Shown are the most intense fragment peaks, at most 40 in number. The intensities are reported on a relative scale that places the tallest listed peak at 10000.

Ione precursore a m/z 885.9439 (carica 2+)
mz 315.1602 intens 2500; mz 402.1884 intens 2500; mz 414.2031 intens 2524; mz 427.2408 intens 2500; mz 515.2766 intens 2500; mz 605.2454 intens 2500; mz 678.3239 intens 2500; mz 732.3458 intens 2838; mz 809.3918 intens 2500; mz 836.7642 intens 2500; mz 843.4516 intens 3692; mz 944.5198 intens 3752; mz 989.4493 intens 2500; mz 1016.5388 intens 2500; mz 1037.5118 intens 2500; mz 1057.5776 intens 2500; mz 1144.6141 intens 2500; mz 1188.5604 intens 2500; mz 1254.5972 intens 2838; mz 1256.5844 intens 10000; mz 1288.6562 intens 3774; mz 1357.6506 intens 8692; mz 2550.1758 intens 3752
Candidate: ISNVTPADAGIYYC[+57.0215]VK - 90%
Calculated mass: 1769.8658 Da; Mass error: +4.2 ppm; Share of listed intensity explained: 35%; From protein: Tyrosine-protein phosphatase non-receptor type substrate 1 (Sirpa, P97797); Residues: 108-123; Taxon: Mus musculus; Observed mass: 1769.873 Da
Ions assigned:
ion	m/z
b3	315.16
b5	515.28
y5	732.35
y11	1256.58
y12	1357.65

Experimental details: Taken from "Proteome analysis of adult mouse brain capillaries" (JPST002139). Derived from Mus musculus. The sample: time: adult. Enzyme used for proteolysis: trypsin. Instrument for these spectra: TripleTOF 5600.